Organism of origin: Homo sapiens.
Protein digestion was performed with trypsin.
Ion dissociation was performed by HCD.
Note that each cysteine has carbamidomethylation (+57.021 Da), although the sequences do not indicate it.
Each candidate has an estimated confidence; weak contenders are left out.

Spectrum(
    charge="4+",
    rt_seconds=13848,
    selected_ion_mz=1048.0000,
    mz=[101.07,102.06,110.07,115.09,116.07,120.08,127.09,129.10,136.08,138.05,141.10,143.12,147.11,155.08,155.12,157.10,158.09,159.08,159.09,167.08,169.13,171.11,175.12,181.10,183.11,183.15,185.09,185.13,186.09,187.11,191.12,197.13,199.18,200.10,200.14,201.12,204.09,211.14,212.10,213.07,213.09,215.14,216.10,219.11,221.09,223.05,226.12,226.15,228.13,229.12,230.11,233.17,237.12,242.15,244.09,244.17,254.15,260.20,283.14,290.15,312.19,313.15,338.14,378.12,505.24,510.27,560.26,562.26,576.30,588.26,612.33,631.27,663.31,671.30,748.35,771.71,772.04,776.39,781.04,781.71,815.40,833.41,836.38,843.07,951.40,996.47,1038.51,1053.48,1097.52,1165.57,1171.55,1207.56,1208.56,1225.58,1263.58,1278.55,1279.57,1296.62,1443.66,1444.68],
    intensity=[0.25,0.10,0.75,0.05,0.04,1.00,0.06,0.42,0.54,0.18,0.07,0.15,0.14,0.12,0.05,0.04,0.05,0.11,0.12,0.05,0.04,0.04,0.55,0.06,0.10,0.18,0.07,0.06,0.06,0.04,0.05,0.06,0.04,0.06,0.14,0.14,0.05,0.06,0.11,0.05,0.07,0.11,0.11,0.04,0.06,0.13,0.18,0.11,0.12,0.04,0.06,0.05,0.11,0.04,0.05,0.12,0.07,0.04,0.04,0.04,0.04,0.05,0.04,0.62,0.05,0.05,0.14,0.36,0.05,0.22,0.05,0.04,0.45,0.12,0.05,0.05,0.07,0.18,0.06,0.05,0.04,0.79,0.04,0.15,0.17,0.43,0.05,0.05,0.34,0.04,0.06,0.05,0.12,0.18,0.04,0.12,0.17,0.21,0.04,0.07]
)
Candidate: [+42.0106]-CPHPLTFDVNNPLHLDYVMAAANLFAQTYGLTGSQDR (prob. 0.90)
Mods: acetylation on the N-terminus | Chemical formula: C186H278N50O57S2 | Calculated monoisotopic mass: 4187.9833 Da | Precursor error: -3.0 ppm | Bond coverage: 11 of 36 | Taxon: Homo sapiens
Fragment annotation: 101.07 is immonium Q; 110.07 is immonium H; 120.08 is immonium F; 136.08 is immonium Y; 143.12 is internal-GL-CO; 158.09 is y1-NH3; 159.08 is internal-TG; 171.11 is internal-GL; 175.12 is y1; 183.15 is internal-PL-CO; 186.09 is internal-AN; 191.12 is internal-FA-CO; 197.13 is internal-LT-H2O; 200.10 is internal-AQ; 200.14 is internal-NL-CO; 201.12 is internal-LD-CO; 211.14 is internal-PL; 212.10 is internal-NP; 215.14 is internal-LT; 216.10 is internal-SQ; 219.11 is internal-FA; 221.09 is internal-YG; 228.13 is internal-NL; 229.12 is internal-LD; 230.11 is internal-QT; 244.09 is internal-QD; 290.15 is y2; 312.19 is internal-PLT; 505.24 is y4; 562.26 is y5; 663.31 is y6; 776.39 is y7; 815.40 is y8-H2O; 833.41 is y8; 996.47 is y9; 1097.52 is y10; 1207.56 is y11-H2O; 1208.56 is y11-NH3; 1225.58 is y11; 1296.62 is y12